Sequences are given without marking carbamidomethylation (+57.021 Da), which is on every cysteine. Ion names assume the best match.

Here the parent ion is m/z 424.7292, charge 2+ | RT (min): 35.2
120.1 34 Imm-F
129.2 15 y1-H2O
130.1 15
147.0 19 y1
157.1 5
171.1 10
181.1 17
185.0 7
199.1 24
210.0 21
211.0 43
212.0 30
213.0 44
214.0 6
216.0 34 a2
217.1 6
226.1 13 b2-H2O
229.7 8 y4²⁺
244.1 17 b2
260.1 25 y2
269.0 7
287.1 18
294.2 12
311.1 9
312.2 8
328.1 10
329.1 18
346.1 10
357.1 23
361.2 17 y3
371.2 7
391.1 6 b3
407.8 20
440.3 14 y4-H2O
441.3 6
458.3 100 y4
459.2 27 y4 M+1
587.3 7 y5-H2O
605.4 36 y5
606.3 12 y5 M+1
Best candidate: NEFPTLK
Conf.: 98%
Error: -0.1 ppm | Share of listed intensity explained: 50% | Bonds covered: 5 of 6 | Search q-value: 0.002 | Precursor neutral mass: 847.444 Da

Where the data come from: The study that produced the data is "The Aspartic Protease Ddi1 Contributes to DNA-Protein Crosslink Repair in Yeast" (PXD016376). The sample originates from Saccharomyces cerevisiae. Sample conditions: material: chromatin fraction. Enzymatic digestion was performed using trypsin. MS instrument: Orbitrap Fusion | fragmentation: HCD. Low-resolution MS/MS; allow 0.5 m/z on fragment masses.